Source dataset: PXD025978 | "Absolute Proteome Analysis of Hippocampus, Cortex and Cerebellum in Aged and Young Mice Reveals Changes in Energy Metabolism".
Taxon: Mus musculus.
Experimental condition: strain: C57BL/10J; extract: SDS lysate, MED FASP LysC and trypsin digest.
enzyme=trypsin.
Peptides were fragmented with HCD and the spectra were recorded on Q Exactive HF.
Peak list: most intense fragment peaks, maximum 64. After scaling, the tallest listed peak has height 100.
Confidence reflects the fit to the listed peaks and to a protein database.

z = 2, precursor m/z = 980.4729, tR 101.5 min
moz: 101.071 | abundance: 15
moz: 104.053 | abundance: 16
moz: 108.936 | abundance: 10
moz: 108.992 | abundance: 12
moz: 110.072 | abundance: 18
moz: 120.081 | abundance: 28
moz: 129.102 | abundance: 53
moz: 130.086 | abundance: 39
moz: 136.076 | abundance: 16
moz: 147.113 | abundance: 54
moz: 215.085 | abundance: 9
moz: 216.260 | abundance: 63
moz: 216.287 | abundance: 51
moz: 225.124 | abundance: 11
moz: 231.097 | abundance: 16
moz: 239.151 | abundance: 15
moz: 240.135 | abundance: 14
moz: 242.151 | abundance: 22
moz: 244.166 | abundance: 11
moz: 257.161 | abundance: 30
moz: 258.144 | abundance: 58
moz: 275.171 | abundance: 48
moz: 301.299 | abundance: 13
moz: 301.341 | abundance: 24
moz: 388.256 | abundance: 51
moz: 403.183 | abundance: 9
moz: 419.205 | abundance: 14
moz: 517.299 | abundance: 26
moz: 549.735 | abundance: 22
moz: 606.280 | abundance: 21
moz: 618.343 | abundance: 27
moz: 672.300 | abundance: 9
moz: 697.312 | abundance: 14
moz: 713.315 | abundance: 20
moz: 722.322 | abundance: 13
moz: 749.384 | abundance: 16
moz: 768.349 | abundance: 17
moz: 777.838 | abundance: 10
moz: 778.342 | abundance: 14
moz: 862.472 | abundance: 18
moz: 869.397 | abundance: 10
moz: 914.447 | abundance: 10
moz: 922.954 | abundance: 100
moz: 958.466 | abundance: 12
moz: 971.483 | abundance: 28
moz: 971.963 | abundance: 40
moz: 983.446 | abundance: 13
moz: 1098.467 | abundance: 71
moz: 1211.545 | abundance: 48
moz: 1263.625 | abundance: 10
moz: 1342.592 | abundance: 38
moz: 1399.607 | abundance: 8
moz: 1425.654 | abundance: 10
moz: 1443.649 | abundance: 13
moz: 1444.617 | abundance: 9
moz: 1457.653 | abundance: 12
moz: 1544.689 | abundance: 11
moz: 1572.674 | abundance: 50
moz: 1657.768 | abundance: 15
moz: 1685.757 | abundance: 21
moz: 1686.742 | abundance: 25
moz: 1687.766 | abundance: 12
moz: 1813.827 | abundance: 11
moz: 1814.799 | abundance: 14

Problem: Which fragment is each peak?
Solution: 147.113: y1 | 275.171: y2 | 388.256: y3 | 517.299: y4 | 618.343: y5 | 749.384: y6 | 862.472: y7 | 1263.625: y11 | 922.954: y15²⁺ | 419.205: b3 | 697.312: b5 | 768.349: b6 | 869.397: b7 | 983.446: b8 | 1098.467: b9 | 549.735: b9²⁺ | 1211.545: b10 | 606.280: b10²⁺ | 1342.592: b11 | 1443.649: b12 | 722.322: b12²⁺ | 1572.674: b13 | 1685.757: b14 | 1813.827: b15 | 129.102: y1-H2O | 130.086: y1-NH3 | 257.161: y2-H2O | 258.144: y2-NH3 | 914.447: y15-NH3²⁺ | 713.315: b12-H2O²⁺ | 777.838: b13-H2O²⁺ | 1544.689: a13 | 1657.768: a14 | 971.963: parent-NH3²⁺ | 231.097: internal TE | 242.151: internal LQ | 101.071: immonium Q | 104.053: immonium M | 120.081: immonium F | 778.342: b13-H2O²⁺ M+1

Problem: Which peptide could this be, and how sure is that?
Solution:
- DFRFMATNDLMTELQK (prob. 0.99)

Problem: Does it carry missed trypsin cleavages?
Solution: The enzyme failed to cut after R3, giving a count of 1.

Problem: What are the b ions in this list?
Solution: b3, b5, b6, b7, b8, b9, b10, b11, b12, b13, b14 and b15.

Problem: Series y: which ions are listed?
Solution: y1, y2, y3, y4, y5, y6, y7, y11 and y15.

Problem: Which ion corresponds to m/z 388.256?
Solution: m/z 388.256 is y3: the last 3 residues (LQK), charge 1+.